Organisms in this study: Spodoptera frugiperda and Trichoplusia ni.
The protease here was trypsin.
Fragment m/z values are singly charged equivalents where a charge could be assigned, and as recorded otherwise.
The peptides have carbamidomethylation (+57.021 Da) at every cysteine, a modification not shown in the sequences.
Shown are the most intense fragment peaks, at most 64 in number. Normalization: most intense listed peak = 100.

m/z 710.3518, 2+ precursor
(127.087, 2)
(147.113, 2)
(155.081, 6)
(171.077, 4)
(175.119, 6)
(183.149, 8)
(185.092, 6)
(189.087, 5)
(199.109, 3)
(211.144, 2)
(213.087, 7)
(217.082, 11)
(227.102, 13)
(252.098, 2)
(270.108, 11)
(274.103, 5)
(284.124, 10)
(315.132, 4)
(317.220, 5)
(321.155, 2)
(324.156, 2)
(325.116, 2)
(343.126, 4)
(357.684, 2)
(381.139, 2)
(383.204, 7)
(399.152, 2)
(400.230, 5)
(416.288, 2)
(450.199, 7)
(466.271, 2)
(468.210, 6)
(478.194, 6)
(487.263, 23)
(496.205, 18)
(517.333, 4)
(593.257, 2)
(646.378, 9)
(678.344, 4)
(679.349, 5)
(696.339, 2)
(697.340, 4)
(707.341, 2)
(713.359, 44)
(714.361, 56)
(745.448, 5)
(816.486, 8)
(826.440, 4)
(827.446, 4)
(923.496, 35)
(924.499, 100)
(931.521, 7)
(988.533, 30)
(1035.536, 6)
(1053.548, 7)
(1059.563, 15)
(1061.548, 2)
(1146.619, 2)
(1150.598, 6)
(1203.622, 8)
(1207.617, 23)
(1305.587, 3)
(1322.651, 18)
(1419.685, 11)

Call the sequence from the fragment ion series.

Precursor neutral mass is 1418.689 Da (m/z 710.3518, charge state 2+).

Beginning at water plus a proton (19.018), read the y ions from the C-terminus:
y1 147.113: +128.095 = K
y3 317.220: +170.107 = perhaps A + V, or G + L/I (order unknown)
y4 416.288: +99.068 = V
y5 517.333: +101.045 = T
y6 646.378: +129.045 = E
y7 745.448: +99.070 = V
y8 816.486: +71.038 = A
y9 931.521: +115.035 = D
y10 988.533: +57.012 = G
y11 1059.563: +71.030 = A
y13 1203.622: +144.059 = perhaps G + S (order unknown)
Step from the last y ion to MH+: 216.07 = perhaps D + T, or E + S (order unknown)

b series, N-terminal end first, starting from the mass of a proton (1.007):
b2 217.082: +216.075 = perhaps D + T, or E + S (order unknown)
b3 274.103: +57.021 = G

Joining the ladders at b 274.103 and y 1059.563: 87.04 = S

That gives [gap 216.075]GSAGDAVETV[gap 170.107]K; these steps do not settle the rest.

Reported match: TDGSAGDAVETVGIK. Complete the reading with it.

216.075 = TD (calculated 216.075)
170.107 = GI (calculated 170.106)
The whole peptide comes to 1418.689 Da, against 1418.689 measured.

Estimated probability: 0.99
Explained peaks: 147.11: y1, 189.09: a2, 217.08: b2, 274.10: b3, 315.13: int. AGDA, 317.22: y3, 343.13: b4-H2O, 400.23: y8-NH3^2, 416.29: y4, 517.33: y5, 646.38: y6, 745.45: y7, 816.49: y8, 931.52: y9, 988.53: y10, 1059.56: y11, 1203.62: y13